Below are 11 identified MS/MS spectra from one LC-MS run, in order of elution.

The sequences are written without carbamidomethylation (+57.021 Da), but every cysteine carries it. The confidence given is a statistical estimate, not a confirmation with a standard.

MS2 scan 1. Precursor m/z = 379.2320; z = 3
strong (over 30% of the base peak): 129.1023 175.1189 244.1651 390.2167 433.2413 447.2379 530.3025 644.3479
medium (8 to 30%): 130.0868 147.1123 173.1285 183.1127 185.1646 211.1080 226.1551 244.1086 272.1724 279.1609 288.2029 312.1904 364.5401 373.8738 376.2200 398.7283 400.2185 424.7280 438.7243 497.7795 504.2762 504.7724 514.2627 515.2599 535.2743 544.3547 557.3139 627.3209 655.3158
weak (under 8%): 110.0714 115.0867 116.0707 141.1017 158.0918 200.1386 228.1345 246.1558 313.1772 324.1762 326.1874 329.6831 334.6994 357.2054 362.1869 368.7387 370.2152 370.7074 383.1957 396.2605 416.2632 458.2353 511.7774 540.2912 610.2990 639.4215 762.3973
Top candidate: KAEAPPAKVPK
Probability: 90%
Other contenders: none close
Molecular formula: C52H90N14O14; Precursor mass error: -1.7 ppm; Share of listed intensity explained: 20%; Bond coverage: 5 of 10; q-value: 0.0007
Explained peaks:
m/z 129.1023: y1-H2O
m/z 244.1651: y2
m/z 147.1123: y1
m/z 226.1551: y2-H2O
m/z 130.0868: y1-NH3
m/z 400.2185: b4
m/z 183.1127: b2-NH3
m/z 368.7387: y7²⁺
m/z 324.1762: b7-H2O²⁺
m/z 639.4215: y6
m/z 200.1386: b2
m/z 383.1957: b4-NH3

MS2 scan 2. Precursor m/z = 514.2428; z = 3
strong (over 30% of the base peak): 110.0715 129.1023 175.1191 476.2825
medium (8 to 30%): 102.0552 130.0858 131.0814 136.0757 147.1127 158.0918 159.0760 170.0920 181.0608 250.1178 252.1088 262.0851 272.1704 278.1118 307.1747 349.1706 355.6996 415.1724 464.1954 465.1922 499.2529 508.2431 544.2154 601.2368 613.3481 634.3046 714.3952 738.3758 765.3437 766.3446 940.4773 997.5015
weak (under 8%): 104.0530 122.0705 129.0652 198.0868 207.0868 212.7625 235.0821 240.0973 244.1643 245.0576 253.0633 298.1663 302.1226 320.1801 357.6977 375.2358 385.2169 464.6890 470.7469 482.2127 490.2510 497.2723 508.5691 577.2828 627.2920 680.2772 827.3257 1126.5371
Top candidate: HNYEGPETHTSLR
Probability: 99%
Other contenders: none close
Molecular formula: C65H97N21O23; Precursor mass error: -0.0 ppm; Share of listed intensity explained: 54%; Bond coverage: 9 of 12; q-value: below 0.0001
Explained peaks:
m/z 110.0715: imm H
m/z 175.1191: y1
m/z 476.2825: y4
m/z 613.3481: y5
m/z 136.0757: imm Y
m/z 252.1088: b2
m/z 499.2529: y9²⁺
m/z 601.2368: b5
m/z 714.3952: y6
m/z 508.2431: p-H2O³⁺
m/z 997.5015: y9
m/z 307.1747: y5²⁺
m/z 250.1178: int NY-CO
m/z 544.2154: b4
m/z 415.1724: b3
m/z 940.4773: y8
m/z 278.1118: int NY
m/z 158.0918: y1-NH3
m/z 102.0552: imm E
m/z 508.5691: p-NH3³⁺
m/z 298.1663: y5-H2O²⁺
m/z 375.2358: y3
m/z 1126.5371: y10
m/z 490.2510: y9-H2O²⁺
m/z 827.3257: b7
m/z 680.2772: b6-H2O
m/z 464.6890: b8²⁺
m/z 470.7469: y8²⁺
m/z 357.6977: y6²⁺
m/z 235.0821: b2-NH3

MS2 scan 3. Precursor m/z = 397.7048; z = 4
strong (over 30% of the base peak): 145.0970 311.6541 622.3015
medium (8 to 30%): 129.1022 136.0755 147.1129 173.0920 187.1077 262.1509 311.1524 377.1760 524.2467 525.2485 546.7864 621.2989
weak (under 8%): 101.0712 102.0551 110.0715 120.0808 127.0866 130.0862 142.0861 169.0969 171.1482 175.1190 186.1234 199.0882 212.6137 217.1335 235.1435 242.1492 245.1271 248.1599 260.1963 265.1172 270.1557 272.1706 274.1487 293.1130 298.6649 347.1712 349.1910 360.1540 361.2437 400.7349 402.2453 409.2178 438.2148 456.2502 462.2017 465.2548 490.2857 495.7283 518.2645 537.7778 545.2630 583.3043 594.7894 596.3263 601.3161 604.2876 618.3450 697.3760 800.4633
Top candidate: DVGKVVDSDRPEGSK
Probability: 90%
Other contenders: none close
Molecular formula: C65H110N20O26; Precursor mass error: +0.1 ppm; Share of listed intensity explained: 9%; Bond coverage: 4 of 14; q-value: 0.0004
Explained peaks:
m/z 129.1022: y1-H2O
m/z 147.1129: y1
m/z 187.1077: a2
m/z 130.0862: y1-NH3
m/z 495.7283: y9²⁺
m/z 438.2148: y8²⁺
m/z 102.0551: imm E
m/z 545.2630: y10²⁺

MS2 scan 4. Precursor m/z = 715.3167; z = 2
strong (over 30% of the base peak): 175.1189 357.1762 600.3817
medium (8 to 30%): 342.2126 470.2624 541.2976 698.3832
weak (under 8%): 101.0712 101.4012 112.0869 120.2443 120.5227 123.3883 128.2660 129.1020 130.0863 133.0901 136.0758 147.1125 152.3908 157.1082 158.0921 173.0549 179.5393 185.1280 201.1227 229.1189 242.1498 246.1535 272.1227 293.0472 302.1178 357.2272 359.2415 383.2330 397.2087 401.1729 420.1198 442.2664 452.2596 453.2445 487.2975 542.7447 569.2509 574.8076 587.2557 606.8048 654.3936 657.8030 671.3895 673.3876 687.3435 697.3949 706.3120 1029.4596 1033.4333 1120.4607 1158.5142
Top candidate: DGVEMTREDSYK
Probability: 90%
Other contenders: none close
Molecular formula: C58H92N16O24S; Precursor mass error: -0.2 ppm; Share of listed intensity explained: 12%; Bond coverage: 7 of 11; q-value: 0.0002
Explained peaks:
m/z 1033.4333: b9
m/z 147.1125: y1
m/z 129.1020: y1-H2O
m/z 657.8030: y11²⁺
m/z 397.2087: y3
m/z 130.0863: y1-NH3
m/z 1158.5142: y9
m/z 706.3120: p-H2O²⁺
m/z 136.0758: imm Y
m/z 272.1227: b3
m/z 1120.4607: b10
m/z 112.0869: imm R-NH3
m/z 1029.4596: y8
m/z 401.1729: b4
m/z 173.0549: b2

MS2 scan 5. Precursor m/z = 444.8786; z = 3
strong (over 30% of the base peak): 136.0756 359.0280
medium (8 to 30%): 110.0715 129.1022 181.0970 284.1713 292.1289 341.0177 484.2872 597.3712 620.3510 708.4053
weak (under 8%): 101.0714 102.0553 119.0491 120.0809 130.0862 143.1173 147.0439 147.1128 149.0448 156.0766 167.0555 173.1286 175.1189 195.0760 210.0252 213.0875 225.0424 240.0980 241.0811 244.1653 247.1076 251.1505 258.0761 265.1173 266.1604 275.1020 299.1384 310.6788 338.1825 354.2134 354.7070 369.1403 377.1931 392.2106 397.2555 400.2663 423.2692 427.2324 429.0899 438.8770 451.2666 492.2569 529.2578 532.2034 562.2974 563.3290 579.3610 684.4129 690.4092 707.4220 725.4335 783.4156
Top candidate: QEEYYGYRPK
Probability: 99%
Other contenders: none close
Molecular formula: C61H85N15O19; Precursor mass error: -0.5 ppm; Share of listed intensity explained: 42%; Bond coverage: 6 of 9; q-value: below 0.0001
Explained peaks:
m/z 136.0756: imm Y
m/z 620.3510: y5
m/z 129.1022: y1-H2O
m/z 783.4156: y6
m/z 532.2034: b4-H2O
m/z 147.1128: y1
m/z 563.3290: y4
m/z 392.2106: y6²⁺
m/z 130.0862: y1-NH3
m/z 369.1403: b3-H2O
m/z 102.0553: imm E
m/z 310.6788: y5²⁺
m/z 241.0811: b2-NH3
m/z 529.2578: y8-H2O²⁺
m/z 400.2663: y3
m/z 244.1653: y2
m/z 377.1931: int GYR
m/z 240.0980: b2-H2O
m/z 101.0714: a1
m/z 438.8770: p-H2O³⁺

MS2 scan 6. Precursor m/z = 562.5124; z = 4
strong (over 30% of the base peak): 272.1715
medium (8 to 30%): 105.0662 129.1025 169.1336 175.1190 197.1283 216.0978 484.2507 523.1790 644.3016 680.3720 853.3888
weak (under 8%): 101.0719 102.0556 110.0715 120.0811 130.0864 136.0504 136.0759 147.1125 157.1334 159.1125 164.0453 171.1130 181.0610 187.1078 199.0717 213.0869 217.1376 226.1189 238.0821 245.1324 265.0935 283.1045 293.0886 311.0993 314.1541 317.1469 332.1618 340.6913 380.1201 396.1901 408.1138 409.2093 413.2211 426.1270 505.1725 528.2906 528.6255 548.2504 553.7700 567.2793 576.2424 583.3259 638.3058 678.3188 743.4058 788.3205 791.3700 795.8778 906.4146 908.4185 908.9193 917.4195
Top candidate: SQTPQDTNRAEIDSHSFGEK
Probability: 90%
Other contenders: none close
Molecular formula: C92H143N29O37; Precursor mass error: +0.2 ppm; Share of listed intensity explained: 23%; Bond coverage: 8 of 19; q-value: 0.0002
Explained peaks:
m/z 644.3016: y17³⁺
m/z 216.0978: b2
m/z 129.1025: y1-H2O
m/z 853.3888: y15²⁺
m/z 147.1125: y1
m/z 110.0715: imm H
m/z 917.4195: y16²⁺
m/z 567.2793: y5
m/z 130.0864: y1-NH3
m/z 120.0811: imm F
m/z 396.1901: y7²⁺
m/z 908.9193: y16-NH3²⁺
m/z 199.0717: b2-NH3
m/z 317.1469: b3
m/z 795.8778: y14²⁺
m/z 791.3700: y7
m/z 102.0556: imm E
m/z 908.4185: y16-H2O²⁺
m/z 101.0719: imm Q

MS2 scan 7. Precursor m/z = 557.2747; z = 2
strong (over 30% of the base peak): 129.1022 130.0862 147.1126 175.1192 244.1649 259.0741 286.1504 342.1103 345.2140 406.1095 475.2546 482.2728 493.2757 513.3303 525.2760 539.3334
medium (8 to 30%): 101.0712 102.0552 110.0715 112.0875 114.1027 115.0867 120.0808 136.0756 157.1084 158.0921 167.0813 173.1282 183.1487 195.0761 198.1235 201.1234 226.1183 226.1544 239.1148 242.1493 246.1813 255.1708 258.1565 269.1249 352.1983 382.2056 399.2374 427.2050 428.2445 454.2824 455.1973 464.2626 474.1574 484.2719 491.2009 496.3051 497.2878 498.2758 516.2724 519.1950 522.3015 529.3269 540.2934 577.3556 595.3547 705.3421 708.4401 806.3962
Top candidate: [-17.0265]-QM[+15.9949]M[+15.9949]LIHTPK
Probability: 99%
Other contenders: none close
Molecular formula: C48H80N12O14S2; Precursor mass error: -0.9 ppm; Share of listed intensity explained: 44%; Bond coverage: 7 of 8; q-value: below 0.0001
Explained peaks:
m/z 525.2760: p-CH4SO²⁺
m/z 129.1022: y1-H2O
m/z 244.1649: y2
m/z 406.1095: b3
m/z 147.1126: y1
m/z 342.1103: b3-CH4SO
m/z 482.2728: y4
m/z 345.2140: y3
m/z 259.0741: b2
m/z 130.0862: y1-NH3
m/z 464.2626: y4-H2O
m/z 595.3547: y5
m/z 110.0715: imm H
m/z 101.0712: imm Q
m/z 195.0761: b2-CH4SO
m/z 455.1973: b4-CH4SO
m/z 352.1983: int IHT
m/z 226.1544: y2-H2O
m/z 491.2009: a4
m/z 428.2445: y7²⁺
m/z 705.3421: b6-CH4SO
m/z 708.4401: y6
m/z 519.1950: b4

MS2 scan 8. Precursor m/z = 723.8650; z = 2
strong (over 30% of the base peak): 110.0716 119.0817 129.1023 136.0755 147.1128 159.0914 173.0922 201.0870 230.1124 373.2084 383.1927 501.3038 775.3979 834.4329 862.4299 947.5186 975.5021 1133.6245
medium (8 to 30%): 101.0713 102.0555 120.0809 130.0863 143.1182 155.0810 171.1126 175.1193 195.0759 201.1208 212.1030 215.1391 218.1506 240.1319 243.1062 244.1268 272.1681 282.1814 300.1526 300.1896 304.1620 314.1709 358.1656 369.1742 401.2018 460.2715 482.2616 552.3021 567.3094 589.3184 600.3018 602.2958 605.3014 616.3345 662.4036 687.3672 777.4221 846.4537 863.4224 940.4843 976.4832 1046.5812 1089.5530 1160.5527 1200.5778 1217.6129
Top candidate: TQQNLSWEEIAK
Probability: 99%
Other contenders: none close
Molecular formula: C63H99N17O22; Precursor mass error: +0.3 ppm; Share of listed intensity explained: 36%; Bond coverage: 9 of 11; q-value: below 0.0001
Explained peaks:
m/z 129.1023: y1-H2O
m/z 862.4299: y7
m/z 230.1124: b2
m/z 975.5021: y8
m/z 159.0914: imm W
m/z 775.3979: y6
m/z 147.1128: y1
m/z 101.0713: imm Q
m/z 1217.6129: y10
m/z 1089.5530: y9
m/z 102.0555: imm E
m/z 1200.5778: y10-NH3
m/z 218.1506: y2
m/z 589.3184: y5
m/z 212.1030: b2-H2O
m/z 130.0863: y1-NH3
m/z 201.1208: y2-NH3
m/z 600.3018: y10-H2O²⁺
m/z 460.2715: y4
m/z 358.1656: b3
Probably mixed in: AELSVIFADKPEK, charge 2, m/z 723.90; its peaks: b2 201.0870, b3 314.1709, y3 373.2084, b4 401.2018, y4 501.3038, y6 687.3672, y7 834.4329, y8 947.5186, y9 1046.5812, y10 1133.6245

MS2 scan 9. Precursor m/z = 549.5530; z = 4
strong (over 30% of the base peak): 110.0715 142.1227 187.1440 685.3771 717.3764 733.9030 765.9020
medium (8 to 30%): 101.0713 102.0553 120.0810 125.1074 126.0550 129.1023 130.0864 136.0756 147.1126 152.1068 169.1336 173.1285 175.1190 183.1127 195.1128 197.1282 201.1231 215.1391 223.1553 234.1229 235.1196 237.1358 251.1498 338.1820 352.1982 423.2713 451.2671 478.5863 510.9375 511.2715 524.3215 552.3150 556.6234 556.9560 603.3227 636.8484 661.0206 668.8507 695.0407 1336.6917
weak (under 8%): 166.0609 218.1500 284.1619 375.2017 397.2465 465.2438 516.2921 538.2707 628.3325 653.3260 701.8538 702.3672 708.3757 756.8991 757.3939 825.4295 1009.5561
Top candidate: LTVTLHPPPTETTLRPM[+15.9949]FK
Probability: 90%
Other contenders: none close
Molecular formula: C100H163N25O28S; Precursor mass error: +0.4 ppm; Share of listed intensity explained: 74%; Bond coverage: 8 of 18; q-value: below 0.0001
Explained peaks:
m/z 765.9020: y13²⁺
m/z 110.0715: imm H
m/z 717.3764: y12²⁺
m/z 187.1440: a2
m/z 733.9030: y13-CH4SO²⁺
m/z 685.3771: y12-CH4SO²⁺
m/z 129.1023: y1-H2O
m/z 215.1391: b2
m/z 173.1285: int TV-CO
m/z 668.8507: y11²⁺
m/z 352.1982: int TLH
m/z 201.1231: int TV
m/z 120.0810: imm F
m/z 511.2715: y13³⁺ isotope
m/z 147.1126: y1
m/z 451.2671: int VTLH
m/z 197.1282: b2-H2O
m/z 1336.6917: y11
m/z 251.1498: int LH
m/z 510.9375: y13³⁺
m/z 183.1127: int TV-H2O
m/z 556.9560: y14³⁺ isotope
m/z 235.1196: int HP
m/z 130.0864: y1-NH3
m/z 556.6234: y14³⁺
m/z 102.0553: imm E
m/z 636.8484: y11-CH4SO²⁺
m/z 223.1553: int LH-CO
m/z 478.5863: y12³⁺
m/z 195.1128: int PP
m/z 661.0206: y17³⁺
m/z 757.3939: y13-NH3²⁺
m/z 708.3757: y12-H2O²⁺
m/z 756.8991: y13-H2O²⁺
m/z 825.4295: y14-H2O²⁺
m/z 397.2465: b4-H2O
m/z 538.2707: y4
m/z 1009.5561: y8

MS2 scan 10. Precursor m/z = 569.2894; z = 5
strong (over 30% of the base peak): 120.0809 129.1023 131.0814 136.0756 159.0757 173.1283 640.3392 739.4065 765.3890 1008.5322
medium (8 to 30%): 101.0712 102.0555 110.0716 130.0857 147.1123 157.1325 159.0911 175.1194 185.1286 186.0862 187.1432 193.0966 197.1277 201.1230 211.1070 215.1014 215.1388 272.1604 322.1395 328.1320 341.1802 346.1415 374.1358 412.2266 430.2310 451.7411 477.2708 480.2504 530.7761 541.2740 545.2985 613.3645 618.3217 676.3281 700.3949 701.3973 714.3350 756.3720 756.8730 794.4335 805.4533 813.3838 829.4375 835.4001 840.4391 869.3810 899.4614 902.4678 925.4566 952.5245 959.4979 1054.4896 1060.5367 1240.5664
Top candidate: SASLAWGKPHYDGGLEITGYVVEHQK
Probability: 98%
Other contenders: none close
Molecular formula: C129H192N34O39; Precursor mass error: +0.7 ppm; Share of listed intensity explained: 66%; Bond coverage: 13 of 25; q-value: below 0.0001
Explained peaks:
m/z 136.0756: imm Y
m/z 131.0814: a2
m/z 765.3890: y14²⁺
m/z 640.3392: y5
m/z 129.1023: y1-H2O
m/z 739.4065: y6
m/z 173.1283: int SL-CO
m/z 159.0757: b2
m/z 201.1230: int SL
m/z 159.0911: imm W
m/z 412.2266: y3
m/z 959.4979: y8
m/z 530.7761: y9²⁺
m/z 541.2740: y4
m/z 714.3350: b14²⁺
m/z 110.0716: imm H
m/z 185.1286: int LA
m/z 102.0555: imm E
m/z 835.4001: b16²⁺
m/z 1060.5367: y9
m/z 480.2504: y8²⁺
m/z 215.1388: int IT
m/z 101.0712: imm Q
m/z 272.1604: int ASL
m/z 157.1325: int LA-CO
m/z 147.1123: y1
m/z 130.0857: y1-NH3
m/z 430.2310: b5
m/z 197.1277: int IT-H2O
m/z 187.1432: int IT-CO
m/z 322.1395: int TGY
m/z 341.1802: b4-H2O
m/z 902.4678: y7
m/z 451.7411: y7²⁺

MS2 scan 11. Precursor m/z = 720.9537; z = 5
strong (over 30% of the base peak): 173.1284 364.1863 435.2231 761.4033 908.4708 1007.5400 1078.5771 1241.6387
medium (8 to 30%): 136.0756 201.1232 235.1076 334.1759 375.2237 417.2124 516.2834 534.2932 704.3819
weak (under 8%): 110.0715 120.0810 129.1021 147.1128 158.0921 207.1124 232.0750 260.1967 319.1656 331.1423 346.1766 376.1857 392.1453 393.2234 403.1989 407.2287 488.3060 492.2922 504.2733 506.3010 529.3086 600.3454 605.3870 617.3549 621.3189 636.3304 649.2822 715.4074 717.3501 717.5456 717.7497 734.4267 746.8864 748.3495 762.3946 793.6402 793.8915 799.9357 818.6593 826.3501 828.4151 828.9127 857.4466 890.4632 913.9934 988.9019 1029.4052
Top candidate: ACVVHGSDLKDM[+15.9949]TSEQLDEILRDHTEIVFAR
Probability: 90%
Other contenders: none close
Molecular formula: C152H246N44O53S2; Precursor mass error: -0.8 ppm; Share of listed intensity explained: 8%; Bond coverage: 9 of 30; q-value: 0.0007
Explained peaks:
m/z 857.4466: y14²⁺
m/z 120.0810: imm F
m/z 717.7497: p-NH3⁵⁺ isotope
m/z 232.0750: b2
m/z 492.2922: y4
m/z 826.3501: b8
m/z 331.1423: b3
m/z 734.4267: y6
m/z 717.5456: p-NH3⁵⁺
m/z 158.0921: y1-NH3
m/z 913.9934: y15²⁺
m/z 393.2234: y3
m/z 799.9357: y13²⁺
m/z 717.3501: p-H2O⁵⁺
m/z 110.0715: imm H
Probably mixed in: SIYAVFGSEIDLK, charge 2, m/z 721.38; its peaks: y1 147.1128, b2 201.1232, y2 260.1967, b3 364.1863, y3 375.2237, b4 435.2231, y4 488.3060, b5 534.2932, y6 704.3819, y7 761.4033, y8 908.4708, y9 1007.5400, y10 1078.5771, y11 1241.6387

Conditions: The sample analysed here came from Mus musculus. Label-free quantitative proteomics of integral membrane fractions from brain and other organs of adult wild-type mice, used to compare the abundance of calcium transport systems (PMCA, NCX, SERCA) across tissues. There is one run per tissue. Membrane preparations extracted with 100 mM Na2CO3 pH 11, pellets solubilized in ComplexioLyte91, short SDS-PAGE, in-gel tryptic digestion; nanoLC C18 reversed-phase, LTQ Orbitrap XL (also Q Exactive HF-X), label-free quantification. Conditions of this sample: genotype: wild type; material: skeletal muscle; extract: integral membrane fraction (carbonate-extracted); time: adult. Digested with trypsin.